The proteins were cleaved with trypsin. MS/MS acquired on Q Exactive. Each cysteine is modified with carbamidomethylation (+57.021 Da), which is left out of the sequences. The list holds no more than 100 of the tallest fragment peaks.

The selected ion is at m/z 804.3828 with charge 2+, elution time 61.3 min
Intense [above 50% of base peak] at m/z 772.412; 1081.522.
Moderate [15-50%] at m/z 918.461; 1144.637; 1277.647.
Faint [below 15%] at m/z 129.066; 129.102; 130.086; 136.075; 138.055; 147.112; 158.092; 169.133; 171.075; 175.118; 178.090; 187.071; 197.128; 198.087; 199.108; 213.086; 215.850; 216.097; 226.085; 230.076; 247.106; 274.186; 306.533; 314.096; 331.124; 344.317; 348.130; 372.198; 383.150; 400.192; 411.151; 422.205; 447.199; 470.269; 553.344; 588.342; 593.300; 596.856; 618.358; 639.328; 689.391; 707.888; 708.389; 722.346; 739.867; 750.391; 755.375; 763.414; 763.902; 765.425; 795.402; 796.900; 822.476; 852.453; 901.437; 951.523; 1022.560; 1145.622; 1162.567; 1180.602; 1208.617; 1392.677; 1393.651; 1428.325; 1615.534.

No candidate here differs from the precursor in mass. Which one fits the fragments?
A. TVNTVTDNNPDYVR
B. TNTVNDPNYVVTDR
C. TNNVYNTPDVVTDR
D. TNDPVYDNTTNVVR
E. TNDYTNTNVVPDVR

TNDPVYDNTTNVVR, candidate D. Count of matched b and y ions: 2 for A, 3 for B, 3 for C, 12 for D and 7 for E.

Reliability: 99%
Fragment ions:
136.075: immonium Y
158.092: y1-NH3
175.118: y1
198.087: b2-H2O
216.097: b2
274.186: y2
314.096: b3-NH3
331.124: b3
411.151: b4-NH3
470.269: y4-NH3
588.342: y5
639.328: y11++
689.391: y6
901.437: y8-NH3
918.461: y8
1081.522: y9
1180.602: y10
1277.647: y11
1392.677: y12